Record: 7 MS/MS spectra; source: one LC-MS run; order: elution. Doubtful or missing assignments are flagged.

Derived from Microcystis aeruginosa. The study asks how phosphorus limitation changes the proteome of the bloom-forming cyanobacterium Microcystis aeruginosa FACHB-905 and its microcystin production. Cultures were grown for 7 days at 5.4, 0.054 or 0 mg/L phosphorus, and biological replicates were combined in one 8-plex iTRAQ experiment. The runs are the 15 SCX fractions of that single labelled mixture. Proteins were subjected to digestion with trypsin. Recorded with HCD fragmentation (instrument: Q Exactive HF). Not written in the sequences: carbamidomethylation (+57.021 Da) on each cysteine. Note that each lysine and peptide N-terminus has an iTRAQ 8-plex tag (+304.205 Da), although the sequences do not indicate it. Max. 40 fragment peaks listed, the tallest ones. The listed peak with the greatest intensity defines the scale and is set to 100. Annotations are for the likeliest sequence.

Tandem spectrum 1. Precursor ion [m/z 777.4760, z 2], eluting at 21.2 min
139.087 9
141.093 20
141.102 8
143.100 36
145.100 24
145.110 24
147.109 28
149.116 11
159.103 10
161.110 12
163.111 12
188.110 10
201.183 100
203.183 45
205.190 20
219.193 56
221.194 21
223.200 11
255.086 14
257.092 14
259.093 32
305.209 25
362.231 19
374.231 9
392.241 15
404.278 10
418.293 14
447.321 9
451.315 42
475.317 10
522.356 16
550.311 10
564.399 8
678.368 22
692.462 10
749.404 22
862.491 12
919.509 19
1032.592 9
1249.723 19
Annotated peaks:
  305.209 intact tag
  392.241 b1
  451.315 y1
  522.356 y2
  550.311 b3
  678.368 b4
  692.462 y4
  749.404 b5
  862.491 b6
  919.509 b7
  1032.592 b8
Assignment: SSAQALGIAK (0.99)
Precursor mass error: -1.5 ppm; Organism: Microcystis aeruginosa; Observed mass: 1552.937 Da

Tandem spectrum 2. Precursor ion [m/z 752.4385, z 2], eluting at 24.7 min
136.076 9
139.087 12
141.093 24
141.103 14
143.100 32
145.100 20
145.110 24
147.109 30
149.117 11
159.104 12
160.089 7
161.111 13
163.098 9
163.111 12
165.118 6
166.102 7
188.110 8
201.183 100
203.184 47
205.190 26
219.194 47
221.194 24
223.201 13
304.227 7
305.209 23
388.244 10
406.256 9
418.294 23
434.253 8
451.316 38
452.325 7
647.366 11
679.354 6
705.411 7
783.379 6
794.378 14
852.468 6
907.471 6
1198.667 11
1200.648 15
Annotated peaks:
  418.294 b1
  451.316 y1
  705.411 b4
  852.468 b5
Assignment: LGTEFAEK as its M+1 isotope (0.70)
Observed mass: 1502.862 Da (M+1 peak)

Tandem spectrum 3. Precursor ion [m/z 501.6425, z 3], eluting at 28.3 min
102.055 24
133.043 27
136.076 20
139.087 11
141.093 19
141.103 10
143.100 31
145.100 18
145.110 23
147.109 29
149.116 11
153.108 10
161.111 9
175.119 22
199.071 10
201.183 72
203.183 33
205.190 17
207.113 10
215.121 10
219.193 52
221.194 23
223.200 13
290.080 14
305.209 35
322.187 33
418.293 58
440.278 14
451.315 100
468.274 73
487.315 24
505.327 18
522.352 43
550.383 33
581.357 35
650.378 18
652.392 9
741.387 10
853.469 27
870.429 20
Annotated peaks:
  305.209 intact tag
  418.293 b1
  451.315 y1
  487.315 b2-H2O
  505.327 b2
  550.383 y2
  652.392 b3
  853.469 b5
Assignment: ISFSNVVK as its M+1 isotope (0.99)
Organism: Microcystis aeruginosa; Observed mass: 1501.906 Da (M+1 peak)

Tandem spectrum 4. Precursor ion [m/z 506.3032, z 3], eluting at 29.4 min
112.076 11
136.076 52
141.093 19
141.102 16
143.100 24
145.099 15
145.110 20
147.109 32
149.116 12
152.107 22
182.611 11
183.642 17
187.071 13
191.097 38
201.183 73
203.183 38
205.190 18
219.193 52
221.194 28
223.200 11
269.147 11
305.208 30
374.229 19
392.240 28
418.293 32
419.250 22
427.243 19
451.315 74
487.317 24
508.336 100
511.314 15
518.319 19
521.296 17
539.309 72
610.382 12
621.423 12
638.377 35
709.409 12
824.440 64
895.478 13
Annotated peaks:
  305.208 intact tag
  392.240 b1
  451.315 y1
  508.336 y2
  511.314 a2
  521.296 b2-H2O
  539.309 b2
  610.382 a3
  621.423 y3
  638.377 b3
  709.409 b4
  824.440 b5
  895.478 b6
Assignment: SFVADAIGK as its M+1 isotope (0.99)
Organism: Microcystis aeruginosa; Observed mass: 1515.888 Da (M+1 peak)

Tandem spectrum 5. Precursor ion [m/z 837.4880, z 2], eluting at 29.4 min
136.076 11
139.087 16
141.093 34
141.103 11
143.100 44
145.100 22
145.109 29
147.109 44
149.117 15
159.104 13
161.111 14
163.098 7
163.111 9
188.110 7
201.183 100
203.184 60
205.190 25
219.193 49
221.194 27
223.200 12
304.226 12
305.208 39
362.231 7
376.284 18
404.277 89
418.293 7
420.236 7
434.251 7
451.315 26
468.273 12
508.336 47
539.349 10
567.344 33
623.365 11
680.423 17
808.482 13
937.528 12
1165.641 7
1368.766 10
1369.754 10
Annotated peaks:
  136.076 immonium Y
  305.208 intact tag
  376.284 a1
  404.277 b1
  451.315 y1
  508.336 y2
  539.349 a2
  567.344 b2
  623.365 y3
  680.423 b3
  808.482 b4
  937.528 b5
  1165.641 b7
Assignment: VYLQEIDGK as its M+1 isotope (0.99)
Organism: Microcystis aeruginosa; Observed mass: 1672.961 Da (M+1 peak)

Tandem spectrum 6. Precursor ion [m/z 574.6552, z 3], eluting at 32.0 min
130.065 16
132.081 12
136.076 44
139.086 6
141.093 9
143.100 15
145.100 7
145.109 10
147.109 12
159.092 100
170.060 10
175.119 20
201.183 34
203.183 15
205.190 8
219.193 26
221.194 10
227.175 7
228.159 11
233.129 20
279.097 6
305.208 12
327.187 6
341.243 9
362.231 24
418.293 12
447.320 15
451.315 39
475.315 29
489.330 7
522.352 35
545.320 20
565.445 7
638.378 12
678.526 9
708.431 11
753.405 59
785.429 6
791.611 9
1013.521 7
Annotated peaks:
  136.076 immonium Y
  159.092 immonium W
  279.097 int. YD
  305.208 intact tag
  362.231 b1
  447.320 a2
  451.315 y1
  475.315 b2
  522.352 y2
  638.378 b3
  708.431 y3
  753.405 b4
  1013.521 b6
Assignment: GLYDPYWAK as its M+1 isotope (0.99)
Organism: Microcystis aeruginosa; Observed mass: 1720.944 Da (M+1 peak)

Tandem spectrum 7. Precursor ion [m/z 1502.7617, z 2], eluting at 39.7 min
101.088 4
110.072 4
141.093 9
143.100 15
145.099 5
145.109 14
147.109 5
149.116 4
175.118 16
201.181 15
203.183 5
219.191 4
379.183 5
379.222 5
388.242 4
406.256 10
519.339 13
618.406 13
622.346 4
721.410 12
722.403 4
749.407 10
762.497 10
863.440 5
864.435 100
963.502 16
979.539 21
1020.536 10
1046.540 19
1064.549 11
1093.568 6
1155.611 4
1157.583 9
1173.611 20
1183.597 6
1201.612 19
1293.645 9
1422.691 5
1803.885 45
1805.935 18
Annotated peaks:
  110.072 immonium H
  175.118 y1
  388.242 a1
  622.346 a3
  721.410 a4
  722.403 y6
  749.407 b4
  864.435 b5
  963.502 b6
  979.539 y9
  1046.540 b7-H2O
  1064.549 b7
  1093.568 y10
  1173.611 a8
  1183.597 b8-H2O
  1201.612 b8
  1293.645 y12
  1422.691 y13
  1803.885 y17
Assignment: Q[Ammonia-loss]YAVDVTHPGQVEAENTGVMGVFLR (0.35)
Observed mass: 3003.509 Da